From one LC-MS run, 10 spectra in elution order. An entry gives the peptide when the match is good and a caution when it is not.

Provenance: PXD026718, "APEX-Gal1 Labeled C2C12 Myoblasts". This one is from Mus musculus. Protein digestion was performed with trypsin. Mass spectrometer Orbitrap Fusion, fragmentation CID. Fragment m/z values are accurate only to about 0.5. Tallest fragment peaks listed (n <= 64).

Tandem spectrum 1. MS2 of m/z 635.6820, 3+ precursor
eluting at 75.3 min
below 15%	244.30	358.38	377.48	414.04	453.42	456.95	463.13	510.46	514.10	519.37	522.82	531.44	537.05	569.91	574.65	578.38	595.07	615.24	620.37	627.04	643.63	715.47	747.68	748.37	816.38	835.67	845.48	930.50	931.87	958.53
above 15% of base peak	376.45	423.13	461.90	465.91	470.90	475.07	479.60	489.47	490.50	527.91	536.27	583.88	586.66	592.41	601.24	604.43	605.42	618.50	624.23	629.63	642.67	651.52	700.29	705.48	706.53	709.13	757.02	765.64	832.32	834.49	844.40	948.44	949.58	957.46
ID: NQK(tmt)DEINETDLK(tmt) (0.99)
Mods: a TMT 6/10/11-plex tag on K3 and a TMT 6/10/11-plex tag on K12
Marked peaks: 376.45 y1, 377.48 y1 13C, 475.07 y6^2, 479.60 b6^2, 489.47 y2, 490.50 y2 13C, 531.44 y7^2, 536.27 b7^2, 601.24 b8^2, 604.43 y3, 605.42 y3 13C, 651.52 b9^2, 705.48 y4, 706.53 y4 13C, 709.13 b10^2, 715.47 b4, 765.64 b11^2, 832.32 y10^2, 834.49 y5, 835.67 y5 13C, 844.40 b5, 845.48 b5 13C, 948.44 y6, 949.58 y6 13C, 957.46 b6, 958.53 b6 13C

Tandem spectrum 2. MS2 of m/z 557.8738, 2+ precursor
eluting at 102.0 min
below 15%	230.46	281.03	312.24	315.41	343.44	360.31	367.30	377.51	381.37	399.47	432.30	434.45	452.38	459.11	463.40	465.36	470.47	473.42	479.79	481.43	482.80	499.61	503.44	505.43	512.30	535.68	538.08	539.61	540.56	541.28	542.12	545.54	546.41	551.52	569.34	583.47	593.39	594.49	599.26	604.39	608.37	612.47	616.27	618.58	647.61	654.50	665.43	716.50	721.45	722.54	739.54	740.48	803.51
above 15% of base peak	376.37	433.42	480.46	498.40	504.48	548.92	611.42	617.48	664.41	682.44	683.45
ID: VVLSVIAGK(tmt) (0.99)
Mods: a TMT 6/10/11-plex tag on K9
Marked peaks: 376.37 y1, 377.51 y1 13C, 433.42 y2, 434.45 y2 13C, 459.11 y7^2, 480.46 b5-H2O, 481.43 b5-H2O 13C, 498.40 b5, 504.48 y3, 505.43 y3 13C, 548.92 parent-H2O^2, 583.47 a6, 593.39 b6-H2O, 594.49 b6-H2O 13C, 611.42 b6, 612.47 b6 13C, 617.48 y4, 618.58 y4 13C, 654.50 a7, 664.41 b7-H2O, 665.43 b7-H2O 13C, 682.44 b7, 683.45 b7 13C, 716.50 y5, 721.45 b8-H2O, 722.54 b8-H2O 13C, 739.54 b8, 740.48 b8 13C, 803.51 y6

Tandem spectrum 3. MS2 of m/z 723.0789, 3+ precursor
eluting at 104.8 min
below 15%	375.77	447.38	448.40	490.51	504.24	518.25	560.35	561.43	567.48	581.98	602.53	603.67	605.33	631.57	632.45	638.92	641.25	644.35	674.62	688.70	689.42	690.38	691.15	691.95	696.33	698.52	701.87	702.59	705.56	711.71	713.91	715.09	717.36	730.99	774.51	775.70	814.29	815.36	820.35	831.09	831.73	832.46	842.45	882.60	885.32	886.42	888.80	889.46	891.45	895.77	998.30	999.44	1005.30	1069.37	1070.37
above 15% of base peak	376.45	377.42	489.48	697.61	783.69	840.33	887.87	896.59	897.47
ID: K(tmt)AYVEANQM(ox)LGDLIK(tmt) (0.90) or (tmt)-KAYVEANQM(ox)LGDLIK(tmt) (0.05)
The doubt is over which residue is modified.
Mods: a TMT 6/10/11-plex tag on K1, oxidation on M9 and a TMT 6/10/11-plex tag on K15
Marked peaks (first sequence): 376.45 y1, 377.42 y1 13C, 489.48 y2, 490.51 y2 13C, 602.53 y3, 603.67 y3 13C, 638.92 y9^2, 641.25 b9^2, 697.61 b10^2, 774.51 y5, 775.70 y5 13C, 783.69 b12^2, 840.33 b13^2, 887.87 y6 or b14-H2O^2, 896.59 b14^2

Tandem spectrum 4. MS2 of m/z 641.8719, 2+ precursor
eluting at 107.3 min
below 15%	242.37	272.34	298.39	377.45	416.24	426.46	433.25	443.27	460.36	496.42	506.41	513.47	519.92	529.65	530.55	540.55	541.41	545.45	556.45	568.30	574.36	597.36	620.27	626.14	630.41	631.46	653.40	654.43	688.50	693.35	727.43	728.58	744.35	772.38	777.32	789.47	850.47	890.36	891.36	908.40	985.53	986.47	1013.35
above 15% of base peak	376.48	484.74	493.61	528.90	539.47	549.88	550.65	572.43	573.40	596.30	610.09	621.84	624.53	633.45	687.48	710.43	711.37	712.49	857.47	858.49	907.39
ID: LAIQFGNYK(tmt) (0.99)
Mods: a TMT 6/10/11-plex tag on K9
Marked peaks: 298.39 b3, 376.48 y1, 377.45 y1 13C, 426.46 b4, 493.61 y6^2, 539.47 y2, 540.55 y2 13C, 545.45 a5, 549.88 y7^2, 556.45 b5-NH3, 630.41 b6, 653.40 y3, 654.43 y3 13C, 693.35 y4-NH3, 710.43 y4, 727.43 b7-NH3, 728.58 b7-NH3 13C, 744.35 b7, 857.47 y5, 858.49 y5 13C, 890.36 b8-NH3, 891.36 b8-NH3 13C, 907.39 b8, 985.53 y6, 986.47 y6 13C

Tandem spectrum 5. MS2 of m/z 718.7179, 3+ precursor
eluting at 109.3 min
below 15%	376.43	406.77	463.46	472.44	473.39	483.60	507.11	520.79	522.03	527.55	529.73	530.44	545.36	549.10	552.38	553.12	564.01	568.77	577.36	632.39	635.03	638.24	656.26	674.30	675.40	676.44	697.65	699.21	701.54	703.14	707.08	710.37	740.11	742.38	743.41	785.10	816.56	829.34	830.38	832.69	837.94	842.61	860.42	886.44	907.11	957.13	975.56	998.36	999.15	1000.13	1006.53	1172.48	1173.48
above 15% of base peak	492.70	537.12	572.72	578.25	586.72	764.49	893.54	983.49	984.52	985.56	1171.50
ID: LEVEDK(tmt)DLPGSPNWVAR (0.99)
Mods: a TMT 6/10/11-plex tag on K6
Marked peaks: 472.44 b6^2, 492.70 y9^2, 529.73 b7^2, 549.10 y10^2, 577.36 b8-H2O^2, 586.72 b8^2, 635.03 b9^2, 638.24 y15^3, 707.08 b11^2, 742.38 y6, 743.41 y6 13C, 785.10 y12^2, 829.34 y7, 842.61 y13^2, 886.44 y8, 907.11 y14^2, 983.49 y9, 984.52 y9 13C, 1171.50 b8, 1172.48 b8 13C

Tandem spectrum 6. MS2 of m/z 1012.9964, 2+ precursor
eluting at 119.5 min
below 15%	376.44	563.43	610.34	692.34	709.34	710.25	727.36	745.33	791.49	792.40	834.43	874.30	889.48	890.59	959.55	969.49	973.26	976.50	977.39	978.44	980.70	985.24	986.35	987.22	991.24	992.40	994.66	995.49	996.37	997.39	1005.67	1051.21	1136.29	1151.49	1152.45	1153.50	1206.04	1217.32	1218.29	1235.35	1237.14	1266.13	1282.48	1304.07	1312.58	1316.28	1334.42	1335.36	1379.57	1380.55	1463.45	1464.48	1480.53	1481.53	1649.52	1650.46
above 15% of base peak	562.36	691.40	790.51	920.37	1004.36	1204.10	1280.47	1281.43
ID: SVGDGETVEFDVVEGEK(tmt) (0.99)
Mods: a TMT 6/10/11-plex tag on K17
Marked peaks: 376.44 y1, 562.36 y3, 563.43 y3 13C, 691.40 y4, 692.34 y4 13C, 727.36 b8-H2O, 745.33 b8, 790.51 y5, 791.49 y5 13C, 874.30 b9, 889.48 y6, 890.59 y6 13C, 920.37 y15^2, 969.49 y16^2, 1136.29 b11, 1151.49 y8, 1152.45 y8 13C, 1235.35 b12, 1280.47 y9, 1281.43 y9 13C, 1334.42 b13, 1379.57 y10, 1380.55 y10 13C

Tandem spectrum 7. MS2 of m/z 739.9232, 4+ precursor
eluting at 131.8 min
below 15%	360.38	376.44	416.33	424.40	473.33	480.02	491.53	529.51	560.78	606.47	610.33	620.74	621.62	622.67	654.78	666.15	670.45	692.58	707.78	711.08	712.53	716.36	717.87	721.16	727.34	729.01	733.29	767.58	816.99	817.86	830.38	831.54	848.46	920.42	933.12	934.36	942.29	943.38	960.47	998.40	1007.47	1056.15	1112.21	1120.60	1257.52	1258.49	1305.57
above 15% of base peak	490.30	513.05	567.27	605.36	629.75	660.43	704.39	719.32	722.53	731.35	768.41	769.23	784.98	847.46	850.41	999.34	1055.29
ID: (tmt)-ARPVVTVNAGLEVYPSILNQDNK(tmt) isolated at M+1 (0.98)
Mods: a TMT 6/10/11-plex tag on the N-terminus and a TMT 6/10/11-plex tag on K23
Marked peaks: 376.44 y1, 424.40 y5^2, 473.33 y2-NH3, 490.30 y2, 605.36 y3, 606.47 y3 13C, 629.75 y9^2, 654.78 b11^2, 716.36 y4-NH3, 719.32 b12^2, 733.29 y4, 768.41 b13^2, 830.38 y5-NH3, 847.46 y5, 848.46 y5 13C, 850.41 b14^2, 933.12 b16-H2O^2, 960.47 y6, 1055.29 b18^2, 1112.21 b19^2, 1120.60 b9-NH3

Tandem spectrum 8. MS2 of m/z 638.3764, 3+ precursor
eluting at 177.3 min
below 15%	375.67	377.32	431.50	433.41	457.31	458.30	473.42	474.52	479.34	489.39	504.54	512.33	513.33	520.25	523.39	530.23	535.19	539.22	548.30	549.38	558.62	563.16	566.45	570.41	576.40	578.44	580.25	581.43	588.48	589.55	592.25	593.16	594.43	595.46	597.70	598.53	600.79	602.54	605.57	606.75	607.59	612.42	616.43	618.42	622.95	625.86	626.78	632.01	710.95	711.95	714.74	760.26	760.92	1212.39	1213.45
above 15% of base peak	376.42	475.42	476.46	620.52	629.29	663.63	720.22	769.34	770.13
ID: EAVVNTQELLDLLVK(tmt) (0.70)
Marked peaks: 376.42 y1, 377.32 y1 13C, 475.42 y2, 476.46 y2 13C, 513.33 b5, 588.48 y3, 589.55 y3 13C, 663.63 b12^2, 720.22 b13^2, 769.34 b14^2

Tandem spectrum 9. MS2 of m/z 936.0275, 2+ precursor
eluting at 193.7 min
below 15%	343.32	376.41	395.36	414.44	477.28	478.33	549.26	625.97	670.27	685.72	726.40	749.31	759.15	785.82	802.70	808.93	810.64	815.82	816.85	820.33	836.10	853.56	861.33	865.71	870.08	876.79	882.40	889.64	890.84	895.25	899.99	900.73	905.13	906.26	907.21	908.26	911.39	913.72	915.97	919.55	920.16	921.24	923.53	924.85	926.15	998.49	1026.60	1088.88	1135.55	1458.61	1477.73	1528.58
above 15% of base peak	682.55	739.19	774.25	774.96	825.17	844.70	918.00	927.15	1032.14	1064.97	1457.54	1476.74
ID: (tmt)-IAPNTPQLADLIATGF (0.85)
Mods: a TMT 6/10/11-plex tag on the N-terminus
Marked peaks: 343.32 b1, 395.36 y4, 414.44 b2, 726.40 b5, 923.53 a7, 927.15 parent-H2O^2, 1135.55 b9, 1457.54 y14, 1458.61 y14 13C, 1476.74 b12, 1477.73 b12 13C, 1528.58 y15

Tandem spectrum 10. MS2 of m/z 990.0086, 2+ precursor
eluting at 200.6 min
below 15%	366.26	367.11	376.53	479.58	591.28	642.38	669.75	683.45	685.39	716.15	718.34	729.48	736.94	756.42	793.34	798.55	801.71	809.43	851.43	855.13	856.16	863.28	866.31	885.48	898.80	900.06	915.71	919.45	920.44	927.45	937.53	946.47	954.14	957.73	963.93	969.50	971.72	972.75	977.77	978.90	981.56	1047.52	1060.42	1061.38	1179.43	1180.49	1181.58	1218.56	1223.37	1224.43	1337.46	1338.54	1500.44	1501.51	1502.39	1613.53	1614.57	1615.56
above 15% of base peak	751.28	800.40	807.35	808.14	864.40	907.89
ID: (tmt)-GVDLDAPYYNYIISF (0.70)
Marked peaks: 366.26 y3, 729.48 b5, 756.42 y6, 800.40 b6, 1060.42 b8, 1061.38 b8 13C, 1179.43 y9, 1223.37 b9, 1224.43 b9 13C, 1337.46 b10, 1500.44 b11, 1501.51 b11 13C, 1613.53 b12, 1614.57 b12 13C